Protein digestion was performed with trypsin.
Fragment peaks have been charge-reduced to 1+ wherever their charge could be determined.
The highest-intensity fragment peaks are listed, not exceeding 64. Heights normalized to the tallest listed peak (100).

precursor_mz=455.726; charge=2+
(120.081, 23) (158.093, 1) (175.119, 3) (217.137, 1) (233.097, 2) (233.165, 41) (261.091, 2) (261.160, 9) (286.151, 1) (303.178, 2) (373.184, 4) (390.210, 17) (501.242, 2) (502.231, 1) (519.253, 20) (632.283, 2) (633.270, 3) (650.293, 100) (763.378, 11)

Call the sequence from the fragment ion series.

Given a precursor m/z of 455.726 and a charge of 2+, the neutral mass equals 909.437 Da.

y series, C-terminal residue first, counted from water plus a proton (19.018):
y1 175.119: +156.101 = R
y ion 303.178: +128.059 = tentatively Q, or A + G, order unknown
y ion 390.210: +87.032 = S
y ion 519.253: +129.043 = E
y ion 650.293: +131.040 = M
y ion 763.378: +113.085 = L/I
Going from the last y ion to the whole peptide (MH+): 147.07 = F

From these steps alone: FLMES[128.059 Da]R. Mass does not tell L from I, so L stands for either.

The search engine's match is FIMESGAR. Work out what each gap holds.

Gap 128.059 -> GA (128.059)
Total: 909.438 Da calculated, 909.437 Da from the precursor.

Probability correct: 0.99
Explained peaks: 120.081 = immonium F; 158.093 = y1-17; 175.119 = y1; 233.097 = int ME-28; 233.165 = a2; 261.091 = int ME; 261.160 = b2; 286.151 = y3-17; 303.178 = y3; 373.184 = y4-17; 390.210 = y4; 501.242 = y5-18; 502.231 = y5-17; 519.253 = y5; 632.283 = y6-18; 633.270 = y6-17; 650.293 = y6; 763.378 = y7